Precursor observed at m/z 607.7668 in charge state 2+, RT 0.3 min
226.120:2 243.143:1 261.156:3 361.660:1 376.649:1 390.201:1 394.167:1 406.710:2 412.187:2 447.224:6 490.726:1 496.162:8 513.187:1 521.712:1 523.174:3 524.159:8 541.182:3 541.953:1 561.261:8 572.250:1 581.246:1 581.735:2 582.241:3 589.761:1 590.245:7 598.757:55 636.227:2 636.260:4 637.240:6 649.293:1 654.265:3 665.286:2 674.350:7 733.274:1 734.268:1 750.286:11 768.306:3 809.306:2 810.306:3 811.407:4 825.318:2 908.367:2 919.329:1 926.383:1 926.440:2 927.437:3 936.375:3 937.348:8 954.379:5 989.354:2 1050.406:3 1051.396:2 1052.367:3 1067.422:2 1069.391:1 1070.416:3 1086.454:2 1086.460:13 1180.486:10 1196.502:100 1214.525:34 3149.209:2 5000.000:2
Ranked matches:
* QC(+57.02)DHLNGENK, probability 99%
Modifications: carbamidomethylation on C2
Formula: C47H75N17O19S
Precursor mass error: +3.7 ppm
Bonds covered: 8 of 9
Precursor neutral mass: 1213.519 Da
Assignments: 598.757: prec-18(2+), 1214.525: prec, 1086.460: y9, 750.286: b6-18, 561.261: y5, 937.348: b8-17, 524.159: b4-17, 674.350: y6, 447.224: y4, 637.240: b5-17, 954.379: b8, 811.407: y7, 636.260: b5-18, 654.265: b5, 523.174: b4-18, 261.156: y2, 1050.406: b9-18, 541.182: b4, 768.306: b6, 936.375: b8-18, 926.440: y8, 825.318: b7, 1051.396: b9-17, 513.187: a4, 926.383: a8, 390.201: y3

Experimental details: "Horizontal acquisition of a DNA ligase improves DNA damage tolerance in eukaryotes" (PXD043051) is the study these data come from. The sample analysed here came from Adineta vaga. Conditions of this sample: material: whole animal soluble protein extract. The digestion used trypsin. For these measurements the instrument was timsTOF Pro.